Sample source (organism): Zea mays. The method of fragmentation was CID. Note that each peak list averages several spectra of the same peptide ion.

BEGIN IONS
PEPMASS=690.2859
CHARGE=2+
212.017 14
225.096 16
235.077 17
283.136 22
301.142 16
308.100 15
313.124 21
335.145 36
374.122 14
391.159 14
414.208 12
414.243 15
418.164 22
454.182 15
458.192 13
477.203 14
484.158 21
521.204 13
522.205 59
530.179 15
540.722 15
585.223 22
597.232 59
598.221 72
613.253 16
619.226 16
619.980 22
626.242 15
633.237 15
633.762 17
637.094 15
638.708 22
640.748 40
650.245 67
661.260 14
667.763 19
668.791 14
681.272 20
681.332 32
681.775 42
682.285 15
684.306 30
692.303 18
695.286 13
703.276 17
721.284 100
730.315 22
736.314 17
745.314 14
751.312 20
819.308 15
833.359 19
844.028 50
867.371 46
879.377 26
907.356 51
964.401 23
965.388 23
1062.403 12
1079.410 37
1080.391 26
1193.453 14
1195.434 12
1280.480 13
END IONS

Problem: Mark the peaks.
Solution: 335.145 = y2 | 521.204 = y4 | 650.245 = y5 | 721.284 = y6 | 907.356 = y7 | 454.182 = y7(2+) | 964.401 = y8 | 1079.410 = y9 | 1193.453 = y10 | 597.232 = y10(2+) | 1280.480 = y11 | 640.748 = y11(2+) | 301.142 = b3 | 730.315 = b7 | 633.237 = y5-NH3 | 703.276 = y6-H2O | 1062.403 = y9-NH3 | 283.136 = b3-H2O | 681.272 = prec-H2O(2+) | 681.775 = prec-NH3(2+) | 374.122 = internal-SNN[Deamidated]G | 682.285 = prec-NH3(2+) isotope

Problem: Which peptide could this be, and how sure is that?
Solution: VSNN[Deamidated]GWAEGEC[Carbamidomethyl]R, probability 0.99

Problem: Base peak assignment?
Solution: The identity of the m/z 721.284 peak is y6: the last 6 residues (AEGECR), charge 1+.